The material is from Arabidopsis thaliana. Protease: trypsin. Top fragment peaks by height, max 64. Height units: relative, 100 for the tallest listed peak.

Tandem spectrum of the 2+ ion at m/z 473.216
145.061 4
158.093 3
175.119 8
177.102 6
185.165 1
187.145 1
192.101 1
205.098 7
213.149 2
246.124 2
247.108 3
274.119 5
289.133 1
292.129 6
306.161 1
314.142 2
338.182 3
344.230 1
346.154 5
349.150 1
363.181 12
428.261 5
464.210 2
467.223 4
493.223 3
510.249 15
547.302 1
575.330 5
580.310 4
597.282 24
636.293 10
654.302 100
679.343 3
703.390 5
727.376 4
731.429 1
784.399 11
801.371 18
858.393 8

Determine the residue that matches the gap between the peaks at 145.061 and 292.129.
Spacing 147.068 -> phenylalanine (F), residue mass 147.068.

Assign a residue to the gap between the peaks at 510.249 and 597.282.
Subtraction gives 87.033, which matches the residue mass of serine (S) (87.032).

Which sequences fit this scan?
{"SGFGSFGMR": "almost certain"}

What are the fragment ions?
175.119 -> y1, 306.161 -> y2, 363.181 -> y3, 510.249 -> y4, 597.282 -> y5, 654.302 -> y6, 801.371 -> y7, 858.393 -> y8, 145.061 -> b2, 292.129 -> b3, 349.150 -> b4, 158.093 -> y1-NH3, 289.133 -> y2-NH3, 346.154 -> y3-NH3, 493.223 -> y4-NH3, 636.293 -> y6-H2O, 274.119 -> b3-H2O, 464.210 -> parent-H2O++, 177.102 -> int. GF-CO, 205.098 -> int. GF

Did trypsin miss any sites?
Count: 0.

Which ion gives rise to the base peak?
The m/z 654.302 peak is y6, meaning the last 6 residues (GSFGMR), charge 1+.

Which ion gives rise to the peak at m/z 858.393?
m/z 858.393 is y8: the last 8 residues (GFGSFGMR), charge 1+.

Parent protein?
DEAD-box ATP-dependent RNA helicase 53, mitochondrial (RH53, Q9LUW5), residues 544 to 552; it is shared, with other genes numbering 2.